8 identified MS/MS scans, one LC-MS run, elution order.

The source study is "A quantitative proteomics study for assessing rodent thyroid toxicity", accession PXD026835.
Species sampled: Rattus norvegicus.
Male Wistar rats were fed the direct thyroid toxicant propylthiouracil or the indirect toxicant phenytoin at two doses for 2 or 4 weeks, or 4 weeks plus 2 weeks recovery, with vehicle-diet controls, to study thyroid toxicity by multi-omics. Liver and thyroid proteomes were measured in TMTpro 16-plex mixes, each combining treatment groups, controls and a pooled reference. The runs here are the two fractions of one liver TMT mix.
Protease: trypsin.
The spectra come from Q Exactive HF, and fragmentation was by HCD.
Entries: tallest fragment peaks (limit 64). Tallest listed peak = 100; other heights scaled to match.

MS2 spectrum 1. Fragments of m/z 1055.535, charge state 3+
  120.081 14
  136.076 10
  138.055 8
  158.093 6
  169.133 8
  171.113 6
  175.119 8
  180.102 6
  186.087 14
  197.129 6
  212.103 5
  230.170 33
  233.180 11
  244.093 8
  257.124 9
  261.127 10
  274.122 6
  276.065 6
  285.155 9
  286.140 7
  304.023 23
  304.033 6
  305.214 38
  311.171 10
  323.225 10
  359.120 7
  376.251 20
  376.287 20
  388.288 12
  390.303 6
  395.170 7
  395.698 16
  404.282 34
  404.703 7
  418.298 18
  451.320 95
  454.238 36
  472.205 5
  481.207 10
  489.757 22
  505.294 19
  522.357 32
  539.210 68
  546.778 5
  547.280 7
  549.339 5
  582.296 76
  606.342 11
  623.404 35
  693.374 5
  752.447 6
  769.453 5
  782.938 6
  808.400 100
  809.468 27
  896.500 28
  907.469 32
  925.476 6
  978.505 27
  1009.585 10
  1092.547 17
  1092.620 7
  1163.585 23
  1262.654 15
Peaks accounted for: 451.32 (y1 +K[TMTpro]), 522.36 (y2 +A), 623.40 (y3 +T), 752.45 (y4 +E), 809.47 (y5 +G), 896.50 (y6 +S), 1009.59 (y7 +L), 376.25 (b1 +[TMTpro]-A), 505.29 (b2 +E), 606.34 (b3 +T), 693.37 (b4 +S), 808.40 (b5 +D), 907.47 (b6 +V), 978.51 (b7 +A), 1092.55 (b8 +N), 1163.59 (b9 +A), 1262.65 (b10 +V), 1092.62 (y8-64), 158.09 (int. AN-28), 171.11 (int. VA), 186.09 (int. AN), 244.09 (int. DGA), 257.12 (int. ANA), 261.13 (int. IM[Oxidation]), 274.12 (int. C[Carbamidomethyl]I), 276.07 (int. DC[Carbamidomethyl]), 285.16 (int. VAN), 286.14 (int. DVA), 359.12 (int. DGAD), 305.21 (tag ion)
Sequences that fit:
1. [TMTpro]-AETSDVANAVLDGADC[Carbamidomethyl]IM[Oxidation]LSGETAK[TMTpro] via the M+2 peak | very strong
Share of listed intensity explained: 55%
Protein match: Pyruvate kinase PKLR (Pklr, P12928)
Protein positions: 386-410
Order not fixed by the main ion series: L11-M18

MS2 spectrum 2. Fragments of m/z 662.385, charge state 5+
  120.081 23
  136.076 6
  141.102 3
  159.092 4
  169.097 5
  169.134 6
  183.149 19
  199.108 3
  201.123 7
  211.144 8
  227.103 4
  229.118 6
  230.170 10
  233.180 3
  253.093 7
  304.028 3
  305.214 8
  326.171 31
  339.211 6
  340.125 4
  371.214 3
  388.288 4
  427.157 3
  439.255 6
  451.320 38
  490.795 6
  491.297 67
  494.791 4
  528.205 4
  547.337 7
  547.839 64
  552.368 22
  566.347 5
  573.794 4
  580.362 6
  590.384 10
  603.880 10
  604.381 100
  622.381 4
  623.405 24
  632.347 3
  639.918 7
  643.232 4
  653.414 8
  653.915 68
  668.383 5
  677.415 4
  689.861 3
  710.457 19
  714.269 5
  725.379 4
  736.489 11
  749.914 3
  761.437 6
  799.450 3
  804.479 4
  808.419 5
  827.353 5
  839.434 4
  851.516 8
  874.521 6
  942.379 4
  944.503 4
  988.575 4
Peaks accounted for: 451.32 (y1 +K[TMTpro]), 552.37 (y2 +T), 623.41 (y3 +A), 736.49 (y4 +I), 851.52 (y5 +D), 988.58 (y6 +H), 494.79 (y6^2), 632.35 (y9^2 +TSS), 689.86 (y10^2 +D), 725.38 (y11^2 +A), 839.43 (y13^2 +DL), 944.50 (y15^2 +PL), 491.30 (b3^2 +[TMTpro]-EK[TMTpro]D), 547.84 (b4^2 +I), 604.38 (b5^2 +L), 653.92 (b6^2 +V), 710.46 (b7^2 +L), 183.15 (int. LP-28), 201.12 (int. DI-28), 211.14 (int. LP), 229.12 (int. DI), 253.09 (int. HD), 326.17 (int. PLD), 340.13 (int. SHD), 427.16 (int. SSHD), 439.26 (int. LPLD), 305.21 (tag ion)
Sequences that fit:
1. [TMTpro]-EK[TMTpro]DILVLPLDLADTSSHDIATK[TMTpro] via the M+1 peak | very strong
Share of listed intensity explained: 72%
Order not fixed by the main ion series: E1-D3, P8-L9, D10-L11, T14-S16

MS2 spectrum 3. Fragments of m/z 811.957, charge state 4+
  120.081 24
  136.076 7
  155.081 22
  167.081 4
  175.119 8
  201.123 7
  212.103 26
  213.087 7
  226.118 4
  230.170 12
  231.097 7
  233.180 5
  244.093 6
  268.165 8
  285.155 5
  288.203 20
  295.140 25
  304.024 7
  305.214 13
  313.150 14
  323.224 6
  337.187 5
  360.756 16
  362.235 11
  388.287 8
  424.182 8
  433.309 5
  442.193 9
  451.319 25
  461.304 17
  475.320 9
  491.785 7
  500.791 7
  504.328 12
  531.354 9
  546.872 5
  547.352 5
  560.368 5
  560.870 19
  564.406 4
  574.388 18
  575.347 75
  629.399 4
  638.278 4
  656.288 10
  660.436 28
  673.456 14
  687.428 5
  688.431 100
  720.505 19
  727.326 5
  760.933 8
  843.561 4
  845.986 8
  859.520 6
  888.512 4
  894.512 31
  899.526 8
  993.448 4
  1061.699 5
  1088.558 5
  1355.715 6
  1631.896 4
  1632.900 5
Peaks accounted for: 175.12 (y1 +R), 288.20 (y2 +L), 629.40 (y5 +LLD), 1088.56 (y9), 1355.72 (y12 +PGL), 504.33 (b4^2), 560.87 (b5^2 +L), 888.51 (b11^2), 305.21 (tag ion)
Sequences that fit:
1. [TMTpro]-K[TMTpro]GVNLPNTEVDLPGLSEQDLLDLR via the M+1 peak | strong
Share of listed intensity explained: 11%
Protein match: Pyruvate kinase PKLR (Pklr, P12928)
Protein positions: 250-273
Order not fixed by the main ion series: K1-N4, P6-D11, P13-L15, S16-D19, L20-D22

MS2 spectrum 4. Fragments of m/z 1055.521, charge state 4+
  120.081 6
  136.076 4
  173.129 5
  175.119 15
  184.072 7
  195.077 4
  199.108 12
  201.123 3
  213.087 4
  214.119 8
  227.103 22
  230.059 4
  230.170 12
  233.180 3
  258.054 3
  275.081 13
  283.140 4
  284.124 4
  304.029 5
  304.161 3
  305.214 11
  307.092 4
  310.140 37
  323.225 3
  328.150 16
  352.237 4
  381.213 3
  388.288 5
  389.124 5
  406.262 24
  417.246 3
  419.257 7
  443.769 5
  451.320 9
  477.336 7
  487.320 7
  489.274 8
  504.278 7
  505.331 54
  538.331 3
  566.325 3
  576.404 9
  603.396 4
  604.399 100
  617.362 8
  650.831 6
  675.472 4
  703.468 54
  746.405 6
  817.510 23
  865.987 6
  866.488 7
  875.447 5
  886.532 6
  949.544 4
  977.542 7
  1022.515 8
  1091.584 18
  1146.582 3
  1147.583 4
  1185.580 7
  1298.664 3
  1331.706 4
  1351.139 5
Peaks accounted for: 175.12 (y1 +R), 304.16 (y2 +E), 417.25 (y3 +L), 504.28 (y4 +S), 617.36 (y5 +L), 746.41 (y6 +E), 875.45 (y7 +E), 1022.52 (y8 +F), 1185.58 (y9 +Y), 1298.66 (y10 +L), 865.99 (y11^2 +K[TMTpro]), 406.26 (b1 +[TMTpro]-T), 505.33 (b2 +V), 604.40 (b3 +V), 703.47 (b4 +V), 817.51 (b5 +N), 977.54 (b6 +C[Carbamidomethyl]), 1091.58 (b7 +N), 487.32 (b2-18), 477.34 (a2), 576.40 (a3), 675.47 (a4), 949.54 (a6), 173.13 (int. TV-28), 199.11 (int. PE-28), 201.12 (int. TV), 214.12 (int. VN), 227.10 (int. PE), 275.08 (int. NC[Carbamidomethyl]), 310.14 (int. PET-18), 328.15 (int. PET), 389.12 (int. NC[Carbamidomethyl]N), 120.08 (imm F), 136.08 (imm Y), 305.21 (tag ion), 866.49 (y11^2 iso1)
Sequences that fit:
1. [TMTpro]-TVVVNC[Carbamidomethyl]NPETVSTDFDEC[Carbamidomethyl]DK[TMTpro]LYFEELSLER via the M+2 peak | very strong
Share of listed intensity explained: 79%
Protein match: Carbamoyl-phosphate synthase [ammonia], mitochondrial (Cps1, P07756)
Protein positions: 1010-1039
Order not fixed by the main ion series: P8-D19

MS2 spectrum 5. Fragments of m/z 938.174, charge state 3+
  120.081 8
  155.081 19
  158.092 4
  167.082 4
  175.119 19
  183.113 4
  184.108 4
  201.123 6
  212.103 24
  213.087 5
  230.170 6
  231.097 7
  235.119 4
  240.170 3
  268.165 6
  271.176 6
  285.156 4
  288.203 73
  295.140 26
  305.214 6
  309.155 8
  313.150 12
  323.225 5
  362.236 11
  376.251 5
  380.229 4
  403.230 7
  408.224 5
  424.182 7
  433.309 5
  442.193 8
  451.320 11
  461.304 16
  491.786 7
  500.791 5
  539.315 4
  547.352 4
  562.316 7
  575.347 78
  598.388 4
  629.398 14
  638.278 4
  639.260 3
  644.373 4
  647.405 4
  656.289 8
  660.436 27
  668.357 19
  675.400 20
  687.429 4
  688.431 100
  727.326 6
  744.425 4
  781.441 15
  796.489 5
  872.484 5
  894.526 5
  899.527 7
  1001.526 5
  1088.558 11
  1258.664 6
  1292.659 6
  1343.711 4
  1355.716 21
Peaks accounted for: 175.12 (y1 +R), 288.20 (y2 +L), 403.23 (y3 +D), 629.40 (y5 +LL), 744.43 (y6 +D), 872.48 (y7 +Q), 1001.53 (y8 +E), 1088.56 (y9 +S), 1258.66 (y11 +GL), 1355.72 (y12 +P), 362.24 (b1 +[TMTpro]-G), 461.30 (b2 +V), 575.35 (b3 +N), 688.43 (b4 +L), 899.53 (b6 +PN), 1343.71 (b10), 158.09 (y1-17), 271.18 (y2-17), 433.31 (a2), 547.35 (a3), 660.44 (a4), 155.08 (int. PG), 183.11 (int. LS-18), 184.11 (int. PN-28), 201.12 (int. LS), 212.10 (int. PN), 213.09 (int. TE-18), 231.10 (int. TE), 268.17 (int. LPG), 295.14 (int. PNT-18), 313.15 (int. PNT), 442.19 (int. PNTE), 656.29 (int. PNTEVD), 305.21 (tag ion)
Sequences that fit:
1. [TMTpro]-GVNLPNTEVDLPGLSEQDLLDLR via the M+1 peak | very strong
Share of listed intensity explained: 74%
Protein match: Pyruvate kinase PKLR (Pklr, P12928)
Protein positions: 251-273
Order not fixed by the main ion series: P5-N6, T7-D10, G13-L14

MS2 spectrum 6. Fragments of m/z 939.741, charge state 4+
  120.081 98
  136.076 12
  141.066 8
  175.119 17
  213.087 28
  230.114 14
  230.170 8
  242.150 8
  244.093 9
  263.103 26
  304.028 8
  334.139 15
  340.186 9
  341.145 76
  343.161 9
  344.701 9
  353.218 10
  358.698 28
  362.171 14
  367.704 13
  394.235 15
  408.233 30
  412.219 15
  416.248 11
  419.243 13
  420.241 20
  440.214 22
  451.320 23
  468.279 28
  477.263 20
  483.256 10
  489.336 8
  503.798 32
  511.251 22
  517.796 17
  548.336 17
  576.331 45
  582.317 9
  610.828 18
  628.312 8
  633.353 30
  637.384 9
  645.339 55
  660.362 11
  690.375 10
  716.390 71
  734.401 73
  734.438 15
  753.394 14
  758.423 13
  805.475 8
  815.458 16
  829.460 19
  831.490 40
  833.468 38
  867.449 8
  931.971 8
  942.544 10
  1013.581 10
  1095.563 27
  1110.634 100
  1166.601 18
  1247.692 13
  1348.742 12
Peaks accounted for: 175.12 (y1 +R), 419.24 (y3 +LM), 645.34 (y5 +PE), 758.42 (y6 +I), 829.46 (y7 +A), 942.54 (y8 +L), 1013.58 (y9 +A), 1110.63 (y10 +P), 1247.69 (y11 +H), 1348.74 (y12 +T), 420.24 (b1 +[TMTpro]-D), 477.26 (b2 +G), 576.33 (b3 +V), 633.35 (b4 +G), 734.40 (b5 +T), 833.47 (b6 +V), 1095.56 (b8 +FD), 1166.60 (b9 +A), 628.31 (y5-17), 716.39 (b5-18), 815.46 (b6-18), 548.34 (a3), 805.48 (a6), 213.09 (int. PD), 242.15 (int. IQ), 244.09 (int. DQ), 263.10 (int. FD), 334.14 (int. FDA), 340.19 (int. IPE), 341.15 (int. PDQ), 343.16 (int. DQV), 353.22 (int. PALA), 362.17 (int. VFD), 440.21 (int. PDQV), 511.25 (int. PDQVA), 120.08 (imm F)
Sequences that fit:
1. [TMTpro]-DGVGTVFDAFPDQVAIQLNDTHPALAIPELMR via the M+1 peak | strong
Share of listed intensity explained: 70%
Protein match: Glycogen phosphorylase, liver form (Pygl, P09811)
Protein positions: 321-352
Order not fixed by the main ion series: F7-D8, F10-D20, P28-E29, L30-M31

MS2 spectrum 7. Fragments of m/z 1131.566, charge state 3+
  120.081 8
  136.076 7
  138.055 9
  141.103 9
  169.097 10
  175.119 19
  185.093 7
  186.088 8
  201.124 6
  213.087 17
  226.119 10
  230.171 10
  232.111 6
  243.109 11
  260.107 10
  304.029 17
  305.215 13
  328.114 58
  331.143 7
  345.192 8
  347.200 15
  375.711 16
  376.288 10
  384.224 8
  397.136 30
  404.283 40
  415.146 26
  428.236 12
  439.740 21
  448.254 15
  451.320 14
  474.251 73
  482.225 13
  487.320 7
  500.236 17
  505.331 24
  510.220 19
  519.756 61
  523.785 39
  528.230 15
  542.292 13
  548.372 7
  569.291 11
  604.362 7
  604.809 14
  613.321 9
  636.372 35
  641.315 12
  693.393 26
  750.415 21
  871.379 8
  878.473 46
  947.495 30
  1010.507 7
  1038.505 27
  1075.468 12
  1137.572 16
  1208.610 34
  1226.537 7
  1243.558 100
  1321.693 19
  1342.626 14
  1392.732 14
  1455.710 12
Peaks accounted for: 175.12 (y1 +R), 871.38 (y6), 1075.47 (y8 +GF), 1243.56 (y10 +PA), 1342.63 (y11 +V), 1455.71 (y12 +L), 404.28 (b1 +[TMTpro]-V), 505.33 (b2 +T), 636.37 (b3 +M), 693.39 (b4 +G), 750.42 (b5 +G), 878.47 (b6 +Q), 1038.51 (b7 +C[Carbamidomethyl]), 1137.57 (b8 +V), 1208.61 (b9 +A), 1321.69 (b10 +L), 1392.73 (b11 +A), 1226.54 (y10-17), 487.32 (b2-18), 376.29 (a1), 1010.51 (a7), 141.10 (int. PA-28), 169.10 (int. PA), 185.09 (int. AP[Oxidation]), 186.09 (int. GQ), 201.12 (int. SL), 226.12 (int. PAG), 232.11 (int. C[Carbamidomethyl]V-28), 243.11 (int. GGQ), 260.11 (int. C[Carbamidomethyl]V), 331.14 (int. C[Carbamidomethyl]VA), 415.15 (int. AP[Oxidation]DD), 120.08 (imm F), 136.08 (imm Y), 305.22 (tag ion)
Sequences that fit:
1. [TMTpro]-VTMGGQC[Carbamidomethyl]VALAP[Oxidation]DDSLLVPAGFSYMWER via the M+2 peak | strong
Share of listed intensity explained: 52%
Protein match: 3-hydroxyanthranilate 3,4-dioxygenase (Haao, P46953)
Protein positions: 239-266
Order not fixed by the main ion series: P12-L16, P19-A20, G21-F22, S23-E27

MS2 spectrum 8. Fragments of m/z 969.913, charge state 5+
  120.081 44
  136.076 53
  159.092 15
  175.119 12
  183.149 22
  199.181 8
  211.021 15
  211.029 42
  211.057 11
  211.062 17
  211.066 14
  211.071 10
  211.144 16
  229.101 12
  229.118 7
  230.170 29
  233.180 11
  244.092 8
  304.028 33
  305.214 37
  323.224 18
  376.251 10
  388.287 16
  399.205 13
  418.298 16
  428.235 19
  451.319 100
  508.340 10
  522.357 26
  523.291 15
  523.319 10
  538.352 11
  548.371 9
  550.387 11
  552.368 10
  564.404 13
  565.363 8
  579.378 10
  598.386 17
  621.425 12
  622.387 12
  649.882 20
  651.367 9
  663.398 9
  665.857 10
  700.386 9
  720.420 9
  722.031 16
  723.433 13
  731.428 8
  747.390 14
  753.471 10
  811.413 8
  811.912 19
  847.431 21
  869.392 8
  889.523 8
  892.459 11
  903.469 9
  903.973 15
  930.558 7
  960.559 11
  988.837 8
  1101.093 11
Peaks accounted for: 451.32 (y1 +K[TMTpro]), 522.36 (y2 +A), 621.43 (y3 +V), 889.52 (y5 +HM), 960.56 (y6 +A), 700.39 (y10^2), 376.25 (b1 +[TMTpro]-A), 523.32 (b2 +F), 622.39 (b3 +V), 723.43 (b4 +T), 523.29 (b8^2), 665.86 (b11^2 +N[Deamidated]GL), 747.39 (b12^2 +Y), 811.91 (b13^2 +E), 847.43 (b14^2 +A), 903.97 (b15^2 +I), 722.03 (b18^3 +YHG), 892.46 (b23^3), 183.15 (int. IP-28), 211.14 (int. IP), 229.10 (int. PM), 244.09 (int. DQ), 399.21 (int. GIPM), 120.08 (imm F), 136.08 (imm Y), 305.21 (tag ion)
Sequences that fit:
1. [TMTpro]-AFVTHGGAN[Deamidated]GLYEAIYHGIPMIGIPLFGDQPDNIAHMVAK[TMTpro] via the M+1 peak | strong
Share of listed intensity explained: 51%
Order not fixed by the main ion series: H5-A8, N9-L11, Y16-G18, I19-G23, I24-Q30, P31-I34, H36-M37